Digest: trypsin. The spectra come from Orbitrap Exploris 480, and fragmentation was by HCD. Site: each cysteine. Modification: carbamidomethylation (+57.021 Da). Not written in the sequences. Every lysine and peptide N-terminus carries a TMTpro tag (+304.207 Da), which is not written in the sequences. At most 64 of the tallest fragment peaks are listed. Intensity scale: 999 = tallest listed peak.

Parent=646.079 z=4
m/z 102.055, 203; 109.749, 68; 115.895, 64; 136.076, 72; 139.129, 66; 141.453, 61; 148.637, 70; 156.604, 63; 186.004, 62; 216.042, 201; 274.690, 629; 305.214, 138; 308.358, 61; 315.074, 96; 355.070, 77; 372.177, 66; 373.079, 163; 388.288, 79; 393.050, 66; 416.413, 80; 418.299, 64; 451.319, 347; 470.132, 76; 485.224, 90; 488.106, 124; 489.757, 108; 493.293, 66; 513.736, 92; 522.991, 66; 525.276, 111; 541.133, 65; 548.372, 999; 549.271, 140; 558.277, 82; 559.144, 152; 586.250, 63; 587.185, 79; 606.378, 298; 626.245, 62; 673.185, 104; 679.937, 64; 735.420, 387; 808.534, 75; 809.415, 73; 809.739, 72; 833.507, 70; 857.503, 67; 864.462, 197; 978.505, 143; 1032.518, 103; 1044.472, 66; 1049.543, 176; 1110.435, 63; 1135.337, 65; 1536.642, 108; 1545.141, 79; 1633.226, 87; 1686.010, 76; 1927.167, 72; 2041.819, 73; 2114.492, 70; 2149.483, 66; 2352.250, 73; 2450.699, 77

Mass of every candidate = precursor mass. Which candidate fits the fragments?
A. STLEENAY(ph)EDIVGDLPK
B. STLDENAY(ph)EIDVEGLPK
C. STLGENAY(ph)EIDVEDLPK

A = STLEENAY(ph)EDIVGDLPK. b and y ion matches: 11 for A, 6 for B and 5 for C.

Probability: 0.99
Labelled peaks:
548.372 → y2
274.690 → y2^2+
735.420 → b4
451.319 → y1
606.378 → b3
102.055 → immonium E
216.042 → immonium Y(ph)
864.462 → b5
1049.543 → b7
373.079 → int(Y(ph)E)
559.144 → int(AY(ph)ED)
978.505 → b6
305.214 → intact tag
488.106 → int(Y(ph)ED)
1536.642 → b10
1032.518 → b7-NH3
315.074 → int(AY(ph))
355.070 → int(Y(ph)E-H2O)
136.076 → immonium Y
833.507 → y5
493.293 → b2
372.177 → int(LEE)